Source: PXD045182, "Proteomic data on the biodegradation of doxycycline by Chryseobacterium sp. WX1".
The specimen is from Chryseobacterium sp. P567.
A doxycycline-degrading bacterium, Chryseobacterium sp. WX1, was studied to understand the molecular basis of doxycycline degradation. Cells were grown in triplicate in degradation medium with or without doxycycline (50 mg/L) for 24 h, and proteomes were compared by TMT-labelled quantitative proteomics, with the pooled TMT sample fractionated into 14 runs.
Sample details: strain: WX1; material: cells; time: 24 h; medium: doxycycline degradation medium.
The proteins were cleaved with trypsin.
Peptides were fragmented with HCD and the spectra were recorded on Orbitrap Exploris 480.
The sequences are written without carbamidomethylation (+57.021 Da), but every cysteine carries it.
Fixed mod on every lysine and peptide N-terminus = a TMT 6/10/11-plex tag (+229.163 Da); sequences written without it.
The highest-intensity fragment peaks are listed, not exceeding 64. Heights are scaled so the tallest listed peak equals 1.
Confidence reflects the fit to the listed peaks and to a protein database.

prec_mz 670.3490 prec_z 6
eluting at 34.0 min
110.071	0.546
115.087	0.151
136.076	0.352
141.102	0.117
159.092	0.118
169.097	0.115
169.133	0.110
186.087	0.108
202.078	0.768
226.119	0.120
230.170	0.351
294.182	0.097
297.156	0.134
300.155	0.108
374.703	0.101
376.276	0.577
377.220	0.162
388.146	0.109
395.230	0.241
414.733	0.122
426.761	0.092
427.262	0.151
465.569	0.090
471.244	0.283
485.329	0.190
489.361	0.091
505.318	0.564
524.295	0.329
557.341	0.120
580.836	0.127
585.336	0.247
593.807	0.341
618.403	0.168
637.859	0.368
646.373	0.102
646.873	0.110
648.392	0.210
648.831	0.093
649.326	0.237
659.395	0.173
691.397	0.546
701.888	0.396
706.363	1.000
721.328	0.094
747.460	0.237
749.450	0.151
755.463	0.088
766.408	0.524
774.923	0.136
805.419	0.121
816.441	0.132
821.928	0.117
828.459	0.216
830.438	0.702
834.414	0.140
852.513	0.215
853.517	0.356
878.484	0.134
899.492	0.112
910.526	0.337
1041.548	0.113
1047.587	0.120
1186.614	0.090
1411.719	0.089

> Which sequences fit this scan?
1) IAAYVYHINQEQPPVTPAQGGAAPQGTEAHWEK: almost certain

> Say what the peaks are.
706.363,y(10)^2
830.438,b(12)^2
376.276,y(1)
505.318,y(2)
110.071,immonium H
691.397,y(3)
766.408,b(11)^2
701.888,b(10)^2
637.859,b(9)^2
136.076,immonium Y
230.170,whole tag
593.807,y(8)^2
910.526,b(6)
524.295,b(7)^2
471.244,y(10)^3
395.230,internal PPVT
747.460,b(5)
649.326,y(9)-NH3^2
828.459,y(4)
648.392,b(4)
485.329,b(3)
834.414,y(14)^2
297.156,internal PAQ
580.836,b(8)^2
414.733,y(4)^2
1047.587,b(7)
226.119,internal QP
159.092,immonium W
141.102,internal PA-CO
821.928,b(12)-NH3^2
169.097,internal PA
899.492,y(5)
186.087,internal QG
294.182,internal PPV
648.831,y(9)-H2O^2
1186.614,y(8)
1411.719,y(10)

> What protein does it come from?
C-type cytochrome (EU348_13255, A0A411DP69, Chryseobacterium indologenes), residues 260 to 292.